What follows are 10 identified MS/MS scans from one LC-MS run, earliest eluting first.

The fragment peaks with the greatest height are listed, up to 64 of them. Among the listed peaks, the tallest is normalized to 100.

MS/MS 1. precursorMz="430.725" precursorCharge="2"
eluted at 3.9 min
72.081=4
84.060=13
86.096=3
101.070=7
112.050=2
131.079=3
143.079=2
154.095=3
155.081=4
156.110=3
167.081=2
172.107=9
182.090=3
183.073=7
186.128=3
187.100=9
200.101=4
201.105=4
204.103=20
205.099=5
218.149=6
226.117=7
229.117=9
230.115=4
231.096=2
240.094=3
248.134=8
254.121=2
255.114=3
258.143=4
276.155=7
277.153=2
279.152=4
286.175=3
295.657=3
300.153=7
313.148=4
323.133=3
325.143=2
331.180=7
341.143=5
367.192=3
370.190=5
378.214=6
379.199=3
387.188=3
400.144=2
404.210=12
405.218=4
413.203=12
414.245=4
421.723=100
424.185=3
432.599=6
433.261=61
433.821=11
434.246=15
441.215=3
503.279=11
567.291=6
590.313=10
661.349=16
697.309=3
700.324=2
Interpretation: QAASVQEK
Confidence: 99%
Ion assignments:
V immonium	72.081
a1	101.070
AA internal	143.079
a2	172.107
b2-H2O	182.090
b2-NH3	183.073
b2	200.101
AAS internal	230.115
y2-H2O	258.143
y2	276.155
y5^2	295.657
y6^2	331.180
b4-NH3	341.143
y3-NH3	387.188
y3	404.210
precursor-H2O^2	421.723
y4	503.279
b6-H2O	567.291
y5	590.313
y6	661.349
b7-NH3	697.309

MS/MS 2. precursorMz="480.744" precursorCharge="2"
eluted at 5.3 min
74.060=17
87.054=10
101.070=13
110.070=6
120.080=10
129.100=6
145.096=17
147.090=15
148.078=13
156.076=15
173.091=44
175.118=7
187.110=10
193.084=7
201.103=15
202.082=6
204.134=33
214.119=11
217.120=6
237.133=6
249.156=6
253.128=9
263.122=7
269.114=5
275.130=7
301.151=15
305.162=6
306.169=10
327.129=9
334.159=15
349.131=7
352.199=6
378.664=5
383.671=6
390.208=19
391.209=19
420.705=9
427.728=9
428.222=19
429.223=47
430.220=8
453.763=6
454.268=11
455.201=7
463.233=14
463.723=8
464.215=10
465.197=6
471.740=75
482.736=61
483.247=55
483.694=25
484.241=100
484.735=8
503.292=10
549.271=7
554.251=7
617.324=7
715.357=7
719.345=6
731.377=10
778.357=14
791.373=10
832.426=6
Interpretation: QTNNLTNR
Confidence: 99%
Ion assignments:
T immonium	74.060
N immonium	87.054
a1	101.070
y1	175.118
b3-NH3	327.129
y3	390.208
precursor-H2O^2	471.740
y4	503.292
b5-NH3	554.251
y6	731.377
y7	832.426

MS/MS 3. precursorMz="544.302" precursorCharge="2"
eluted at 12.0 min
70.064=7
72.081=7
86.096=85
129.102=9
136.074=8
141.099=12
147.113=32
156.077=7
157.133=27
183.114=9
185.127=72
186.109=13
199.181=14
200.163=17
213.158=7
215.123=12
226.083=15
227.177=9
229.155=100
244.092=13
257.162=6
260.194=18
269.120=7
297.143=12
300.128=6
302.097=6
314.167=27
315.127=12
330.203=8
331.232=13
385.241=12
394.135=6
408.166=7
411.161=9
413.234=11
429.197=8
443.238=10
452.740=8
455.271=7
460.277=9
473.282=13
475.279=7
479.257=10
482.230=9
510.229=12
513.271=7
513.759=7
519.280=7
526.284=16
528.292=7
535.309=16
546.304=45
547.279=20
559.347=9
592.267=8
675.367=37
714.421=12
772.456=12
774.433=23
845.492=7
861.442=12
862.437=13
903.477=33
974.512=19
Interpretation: LAEVEANLTK
Confidence: 99%
Ion assignments:
V immonium	72.081
L/I immonium	86.096
y1-H2O	129.102
y1	147.113
a2	157.133
b2	185.127
b3	314.167
EAN internal	315.127
a4	385.241
b4	413.234
AEVE internal	429.197
y8-H2O^2	443.238
y4	475.279
y9-NH3^2	479.257
y6	675.367
y7	774.433
y8	903.477
y9	974.512

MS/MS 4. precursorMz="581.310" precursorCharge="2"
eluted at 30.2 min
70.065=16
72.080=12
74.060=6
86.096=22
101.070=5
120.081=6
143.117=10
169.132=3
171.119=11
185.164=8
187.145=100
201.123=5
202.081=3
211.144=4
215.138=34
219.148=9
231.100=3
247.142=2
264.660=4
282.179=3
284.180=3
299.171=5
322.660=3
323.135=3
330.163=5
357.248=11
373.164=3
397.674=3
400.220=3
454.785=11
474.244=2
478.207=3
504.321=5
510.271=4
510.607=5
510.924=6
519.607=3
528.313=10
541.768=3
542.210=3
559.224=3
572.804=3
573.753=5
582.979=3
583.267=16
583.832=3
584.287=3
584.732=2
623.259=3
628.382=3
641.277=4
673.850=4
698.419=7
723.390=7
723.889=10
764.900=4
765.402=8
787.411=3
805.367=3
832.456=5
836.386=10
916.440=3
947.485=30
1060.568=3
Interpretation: TIDNDVFPIK
Confidence: 99%
Ion assignments:
P immonium	70.065
V immonium	72.080
a1	74.060
L/I immonium	86.096
F immonium	120.081
a2	187.145
PI internal	211.144
b2	215.138
VF-CO internal	219.148
VF internal	247.142
b3	330.163
y3	357.248
y8^2	474.244
y4	504.321
b5-NH3	542.210
precursor-NH3^2	572.804
b6-NH3	641.277
b7	805.367
y7	832.456
y8	947.485
y9	1060.568

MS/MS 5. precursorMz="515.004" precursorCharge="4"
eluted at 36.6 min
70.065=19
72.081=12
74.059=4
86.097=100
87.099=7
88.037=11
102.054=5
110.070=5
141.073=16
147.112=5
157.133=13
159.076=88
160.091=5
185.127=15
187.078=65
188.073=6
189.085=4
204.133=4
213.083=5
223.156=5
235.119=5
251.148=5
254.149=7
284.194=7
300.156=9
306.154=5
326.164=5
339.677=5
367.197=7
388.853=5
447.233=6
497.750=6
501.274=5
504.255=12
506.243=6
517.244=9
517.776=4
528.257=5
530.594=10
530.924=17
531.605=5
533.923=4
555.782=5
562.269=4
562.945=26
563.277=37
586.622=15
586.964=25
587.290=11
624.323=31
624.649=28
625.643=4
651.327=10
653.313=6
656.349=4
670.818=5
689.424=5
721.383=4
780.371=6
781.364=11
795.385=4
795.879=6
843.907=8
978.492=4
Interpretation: DALAPHISEETLEFHYGK
Confidence: 99%
Ion assignments:
P immonium	70.065
y1^2	74.059
L/I immonium	86.097
L/I immonium+i	87.099
E immonium	102.054
H immonium	110.070
y1	147.112
AL-CO internal	157.133
a2	159.076
AL internal	185.127
y2	204.133
HI-CO internal	223.156
PH internal	235.119
HI internal	251.148
b3	300.156
APH internal	306.154
y5^2	326.164
y3	367.197
y7^2	447.233
y8^2	497.750
y4	504.255
y13^3	530.594
y13^3+i	530.924
y9^2	562.269
y14^3	562.945
y14^3+i	563.277
y15^3	586.622
b6-H2O	587.290
y16^3	624.323
y5	651.327
y6	780.371
y13^2	795.385
y14^2	843.907

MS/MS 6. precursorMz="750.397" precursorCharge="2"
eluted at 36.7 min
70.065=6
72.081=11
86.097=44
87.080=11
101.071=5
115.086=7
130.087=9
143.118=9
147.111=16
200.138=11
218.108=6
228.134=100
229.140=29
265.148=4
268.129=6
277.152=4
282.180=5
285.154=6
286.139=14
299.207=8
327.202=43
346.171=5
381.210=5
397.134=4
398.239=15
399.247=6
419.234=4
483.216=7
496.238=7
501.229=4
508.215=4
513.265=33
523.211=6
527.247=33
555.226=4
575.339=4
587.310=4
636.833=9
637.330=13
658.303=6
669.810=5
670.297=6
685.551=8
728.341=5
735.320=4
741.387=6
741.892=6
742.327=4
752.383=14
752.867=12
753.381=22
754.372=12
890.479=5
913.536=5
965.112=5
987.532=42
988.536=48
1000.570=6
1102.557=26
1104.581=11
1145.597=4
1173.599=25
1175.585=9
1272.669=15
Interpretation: LNVADPDSIDTVIK
Confidence: 99%
Ion assignments:
P immonium	70.065
V immonium	72.081
L/I immonium	86.097
y1-NH3	130.087
y1	147.111
a2	200.138
b2	228.134
NVA internal	285.154
VAD internal	286.139
a3	299.207
b3	327.202
b4-NH3	381.210
b4	398.239
b5-NH3	496.238
b5	513.265
y5	575.339
y11^2	587.310
y12^2	636.833
y12^2+i	637.330
precursor-H2O^2	741.387
precursor-NH3^2	741.892
y8	890.479
y9	987.532
y9+i	988.536
y10	1102.557
y11	1173.599
y12	1272.669

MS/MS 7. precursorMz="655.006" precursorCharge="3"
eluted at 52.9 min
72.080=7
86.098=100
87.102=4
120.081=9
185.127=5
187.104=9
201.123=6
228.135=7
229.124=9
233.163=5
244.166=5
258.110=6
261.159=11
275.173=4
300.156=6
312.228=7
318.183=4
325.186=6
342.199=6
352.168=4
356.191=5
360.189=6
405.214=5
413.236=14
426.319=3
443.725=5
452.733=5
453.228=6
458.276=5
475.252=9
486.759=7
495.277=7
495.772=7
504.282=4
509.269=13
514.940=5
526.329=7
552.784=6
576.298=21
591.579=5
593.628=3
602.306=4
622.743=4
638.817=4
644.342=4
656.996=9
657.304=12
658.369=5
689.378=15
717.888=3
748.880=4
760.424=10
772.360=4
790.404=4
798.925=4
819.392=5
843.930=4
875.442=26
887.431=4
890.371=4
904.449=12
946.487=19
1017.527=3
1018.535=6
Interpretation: LFGSVGTQNIADALTEAGAK
Confidence: 99%
Ion assignments:
V immonium	72.080
L/I immonium	86.098
L/I immonium+i	87.102
F immonium	120.081
IA internal	185.127
y2-NH3	201.123
NI internal	228.135
y5-H2O^2	229.124
a2	233.163
ADA internal	258.110
b2	261.159
y3	275.173
IAD internal	300.156
b3	318.183
QNI internal	356.191
b4	405.214
y5	475.252
b5	504.282
y6	576.298
b7-H2O	644.342
y7	689.378
y8	760.424
b8	790.404
y9	875.442
b9-NH3	887.431
b9	904.449
y10	946.487
b10	1017.527

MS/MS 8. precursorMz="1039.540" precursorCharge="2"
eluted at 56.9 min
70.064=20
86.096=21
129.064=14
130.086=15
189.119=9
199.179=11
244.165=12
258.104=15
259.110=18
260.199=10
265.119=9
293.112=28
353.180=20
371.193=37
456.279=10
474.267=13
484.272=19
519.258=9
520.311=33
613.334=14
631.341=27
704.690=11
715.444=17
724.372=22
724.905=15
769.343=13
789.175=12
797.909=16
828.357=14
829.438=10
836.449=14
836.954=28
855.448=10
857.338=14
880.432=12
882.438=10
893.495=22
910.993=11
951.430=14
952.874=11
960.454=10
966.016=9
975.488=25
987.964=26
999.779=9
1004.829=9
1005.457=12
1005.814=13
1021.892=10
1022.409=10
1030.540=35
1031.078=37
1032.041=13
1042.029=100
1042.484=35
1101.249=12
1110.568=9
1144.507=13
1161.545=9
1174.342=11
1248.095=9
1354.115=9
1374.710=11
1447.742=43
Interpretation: EQIIFPEIDYDKIDAIR
Confidence: 90%
Ion assignments:
P immonium	70.064
L/I immonium	86.096
b2	258.104
b3-H2O	353.180
b3	371.193
a4	456.279
y4	474.267
b4	484.272
b5-H2O	613.334
b5	631.341
y6	715.444
y12^2	724.372
y13^2	797.909
y15^2	910.993
y16-H2O^2	966.016
precursor-H2O^2	1030.540
y12	1447.742

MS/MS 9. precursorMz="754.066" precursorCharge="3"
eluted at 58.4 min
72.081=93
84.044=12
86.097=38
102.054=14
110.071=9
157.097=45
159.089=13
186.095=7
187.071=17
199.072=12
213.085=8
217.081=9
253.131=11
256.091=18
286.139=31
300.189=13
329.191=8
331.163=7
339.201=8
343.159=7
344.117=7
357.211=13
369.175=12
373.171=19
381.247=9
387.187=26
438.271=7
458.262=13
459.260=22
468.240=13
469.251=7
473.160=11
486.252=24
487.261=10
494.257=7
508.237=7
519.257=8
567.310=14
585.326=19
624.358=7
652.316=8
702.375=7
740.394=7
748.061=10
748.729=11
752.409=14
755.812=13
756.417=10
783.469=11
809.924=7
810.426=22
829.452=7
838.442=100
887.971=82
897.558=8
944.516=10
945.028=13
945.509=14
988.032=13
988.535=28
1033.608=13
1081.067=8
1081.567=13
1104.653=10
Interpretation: VGESLVGDGNEVAHIDLIIGPR
Confidence: 99%
Ion assignments:
V immonium	72.081
E-H2O immonium	84.044
L/I immonium	86.097
E immonium	102.054
H immonium	110.071
b2	157.097
GE internal	187.071
ES-H2O internal	199.072
ES internal	217.081
b3	286.139
SLV internal	300.189
y3	329.191
NEV internal	343.159
GDGN internal	344.117
SLVG internal	357.211
b4	373.171
IIGP internal	381.247
GESL internal	387.187
a5	458.262
b5-H2O	468.240
b5	486.252
b6-H2O	567.310
b6	585.326
precursor-H2O^3	748.061
y14^2	752.409
y7	783.469
y15^2	809.924
y16^2	838.442
y17^2	887.971
y18^2	944.516
y19^2	988.032
y19^2+i	988.535
y9	1033.608
y21^2	1081.067
y21^2+i	1081.567
y10	1104.653

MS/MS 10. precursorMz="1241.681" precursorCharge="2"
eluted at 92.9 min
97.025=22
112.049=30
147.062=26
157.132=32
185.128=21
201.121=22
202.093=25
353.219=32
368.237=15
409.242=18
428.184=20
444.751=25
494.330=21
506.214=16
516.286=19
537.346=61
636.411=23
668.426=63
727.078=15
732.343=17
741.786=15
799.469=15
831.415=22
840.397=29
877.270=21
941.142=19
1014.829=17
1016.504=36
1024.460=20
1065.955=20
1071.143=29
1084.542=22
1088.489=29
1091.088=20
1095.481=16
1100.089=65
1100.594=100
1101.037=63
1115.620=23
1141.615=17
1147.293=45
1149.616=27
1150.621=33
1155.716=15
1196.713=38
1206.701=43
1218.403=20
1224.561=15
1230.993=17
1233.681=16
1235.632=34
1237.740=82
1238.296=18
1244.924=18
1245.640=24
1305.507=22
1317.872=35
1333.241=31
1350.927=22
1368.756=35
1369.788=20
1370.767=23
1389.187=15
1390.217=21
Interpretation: AIVPVGVYESVMPMDILPTPLLK
Confidence: 90%
Ion assignments:
a2	157.132
b2	185.128
VPVG internal	353.219
LPTP internal	409.242
b6	537.346
b7	636.411
y6	668.426
b8	799.469
y20-H2O^2	1091.088
y20^2	1100.089
y20^2+i	1100.594
y21^2	1149.616
y11	1237.740
b12	1245.640
y12	1368.756

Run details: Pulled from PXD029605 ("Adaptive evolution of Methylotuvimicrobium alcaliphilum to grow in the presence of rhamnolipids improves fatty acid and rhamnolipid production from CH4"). Species: Methylotuvimicrobium alcaliphilum 20Z. The study asks how a Methylotuvimicrobium alcaliphilum strain adapted by laboratory evolution to tolerate rhamnolipids differs from its parent when grown on methane without rhamnolipids. The wild-type and adapted (DASS) strains were grown in triplicate in Pi medium under methane–air, and cells were harvested at 24 and 48 h for whole-proteome analysis. Proteomic results were combined with metabolite and fatty acid measurements. The proteins had been digested by trypsin. The mass spectrometer was 6550 iFunnel Q-TOF LC/MS.